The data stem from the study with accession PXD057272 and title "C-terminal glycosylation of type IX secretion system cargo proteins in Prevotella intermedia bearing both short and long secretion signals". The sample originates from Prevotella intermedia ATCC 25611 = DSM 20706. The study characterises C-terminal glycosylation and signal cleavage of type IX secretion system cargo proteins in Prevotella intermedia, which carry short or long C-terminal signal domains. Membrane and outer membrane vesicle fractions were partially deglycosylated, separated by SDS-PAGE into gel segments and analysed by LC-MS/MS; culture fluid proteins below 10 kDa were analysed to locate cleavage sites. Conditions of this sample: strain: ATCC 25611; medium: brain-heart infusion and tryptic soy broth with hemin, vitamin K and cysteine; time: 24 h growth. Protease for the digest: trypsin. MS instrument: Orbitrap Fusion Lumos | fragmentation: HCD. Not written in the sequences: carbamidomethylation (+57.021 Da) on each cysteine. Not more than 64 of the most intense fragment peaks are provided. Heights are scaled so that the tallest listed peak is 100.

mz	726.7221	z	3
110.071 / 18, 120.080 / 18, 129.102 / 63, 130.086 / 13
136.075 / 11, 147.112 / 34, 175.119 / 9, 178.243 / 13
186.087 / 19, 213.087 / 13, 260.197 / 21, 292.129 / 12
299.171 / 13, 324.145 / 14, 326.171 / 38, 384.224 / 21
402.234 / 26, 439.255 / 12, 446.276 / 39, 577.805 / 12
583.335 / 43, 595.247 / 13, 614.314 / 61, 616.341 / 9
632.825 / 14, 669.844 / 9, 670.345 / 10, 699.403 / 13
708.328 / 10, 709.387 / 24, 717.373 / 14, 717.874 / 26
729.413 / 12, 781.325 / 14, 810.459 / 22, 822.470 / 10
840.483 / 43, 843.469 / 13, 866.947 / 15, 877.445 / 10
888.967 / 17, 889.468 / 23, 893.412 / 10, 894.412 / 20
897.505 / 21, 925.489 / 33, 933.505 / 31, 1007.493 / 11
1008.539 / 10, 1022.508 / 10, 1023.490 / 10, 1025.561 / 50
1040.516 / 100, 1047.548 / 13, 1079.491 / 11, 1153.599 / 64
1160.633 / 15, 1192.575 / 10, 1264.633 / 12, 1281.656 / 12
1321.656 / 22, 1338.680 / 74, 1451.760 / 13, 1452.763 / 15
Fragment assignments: 1040.516 -> y(8), 1338.680 -> y(11), 1153.599 -> y(9), 129.102 -> y(1)-H2O, 614.314 -> b(6), 1025.561 -> b(10), 840.483 -> b(8), 583.335 -> y(4), 446.276 -> y(3), 326.171 -> int PDI, 147.112 -> y(1), 925.489 -> y(7), 402.234 -> b(4), 717.874 -> y(12)-NH3 2+, 709.387 -> b(7)-H2O, 889.468 -> y(15) 2+ isotope, 810.459 -> y(6), 1321.656 -> y(11)-NH3, 384.224 -> b(4)-H2O, 260.197 -> y(2), 897.505 -> b(9), 186.087 -> int GQ, 110.071 -> imm. H, 888.967 -> y(15) 2+, 1452.763 -> y(12) isotope, 866.947 -> b(16) 2+, 324.145 -> int HW, 632.825 -> y(10)-NH3 2+, 717.373 -> y(12)-H2O 2+, 299.171 -> int IGQ, 1451.760 -> y(12), 130.086 -> y(1)-NH3, 213.087 -> int PD, 439.255 -> int PDII, 1281.656 -> y(10), 1264.633 -> y(10)-NH3, 1023.490 -> y(8)-NH3, 1008.539 -> b(10)-NH3, 670.345 -> y(11) 2+ isotope, 1022.508 -> y(8)-H2O, 822.470 -> b(8)-H2O, 669.844 -> y(11) 2+
Best hit: KTATPDIIGQLDDNIHWIK
Estimated confidence: 0.99
Theoretical neutral mass: 2177.1481 Da; Mass error: -1.6 ppm; Backbone bonds with an ion: 13 of 18; Protein's organism: Prevotella intermedia; Neutral mass: 2177.144 Da; Order not fixed by the main ion series: K1-T4, P5-D6, N14-I15